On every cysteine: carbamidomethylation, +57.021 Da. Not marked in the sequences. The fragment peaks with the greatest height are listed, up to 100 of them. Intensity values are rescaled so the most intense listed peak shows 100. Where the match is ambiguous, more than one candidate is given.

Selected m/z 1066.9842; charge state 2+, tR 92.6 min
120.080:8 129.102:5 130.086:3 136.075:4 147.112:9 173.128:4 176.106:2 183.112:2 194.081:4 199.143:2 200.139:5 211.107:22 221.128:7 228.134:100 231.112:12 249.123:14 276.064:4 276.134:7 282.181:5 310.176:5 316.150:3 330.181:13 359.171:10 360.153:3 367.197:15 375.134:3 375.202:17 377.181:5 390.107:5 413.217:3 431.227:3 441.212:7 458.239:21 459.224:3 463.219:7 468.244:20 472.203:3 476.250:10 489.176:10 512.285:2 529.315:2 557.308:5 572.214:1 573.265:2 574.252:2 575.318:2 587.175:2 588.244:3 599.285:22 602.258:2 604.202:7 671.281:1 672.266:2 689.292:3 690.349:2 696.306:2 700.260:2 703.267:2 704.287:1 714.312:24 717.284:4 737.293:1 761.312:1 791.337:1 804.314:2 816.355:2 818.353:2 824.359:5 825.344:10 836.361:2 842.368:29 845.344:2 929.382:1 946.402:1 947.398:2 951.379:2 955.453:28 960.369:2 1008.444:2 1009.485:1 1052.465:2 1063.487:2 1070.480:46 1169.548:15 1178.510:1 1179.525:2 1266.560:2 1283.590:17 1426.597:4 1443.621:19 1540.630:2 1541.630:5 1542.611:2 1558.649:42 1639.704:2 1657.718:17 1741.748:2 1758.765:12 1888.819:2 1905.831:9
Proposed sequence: VQFTVDCNVDIQDMTGYK, probability 99%
Modified residues: only the fixed ones
Precursor mass error: -0.7 ppm
Matched intensity: 86%
Bonds covered: 16 of 17
Neutral mass: 2131.954 Da
Residues whose order the peaks leave open: V1-Q2
Identified fragments: imm. F (120.080); y1-H2O (129.102); y1-NH3 (130.086); imm. Y (136.075); y1 (147.112); a2 (200.139); b2-NH3 (211.107); internal FT-CO (221.128); b2 (228.134); internal FT-H2O (231.112); internal FT (249.123); internal DC (276.064); internal QF (276.134); y2 (310.176); internal TVD (316.150); internal QFT-H2O (359.171); y3 (367.197); internal VDC (375.134); b3 (375.202); internal QFT (377.181); internal DCN (390.107); b4-H2O (458.239); b4-NH3 (459.224); internal FTVD (463.219); y4 (468.244); internal DIQD (472.203); b4 (476.250); internal VDCN (489.176); b5-H2O (557.308); b5 (575.318); y5 (599.285); b6 (690.349); y6-H2O (696.306); y6 (714.312); y7-H2O (824.359); y7-NH3 (825.344); y7 (842.368); b8-H2O (946.402); b8-NH3 (947.398); y8 (955.453); y17-H2O++ (1008.444); y9-H2O (1052.465); b9 (1063.487); y9 (1070.480); y10 (1169.548); b10 (1178.510); y11-NH3 (1266.560); y11 (1283.590); y12-NH3 (1426.597); y12 (1443.621); y13-H2O (1540.630); y13-NH3 (1541.630); y13 (1558.649); y14-H2O (1639.704); y14 (1657.718); y15-NH3 (1741.748); y15 (1758.765); y16-NH3 (1888.819); y16 (1905.831)

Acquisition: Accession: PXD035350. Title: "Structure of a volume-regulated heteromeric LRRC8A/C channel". The study covers Homo sapiens and Mus musculus. The protease used was trypsin. Mass spectrometer used: Orbitrap Exploris 480.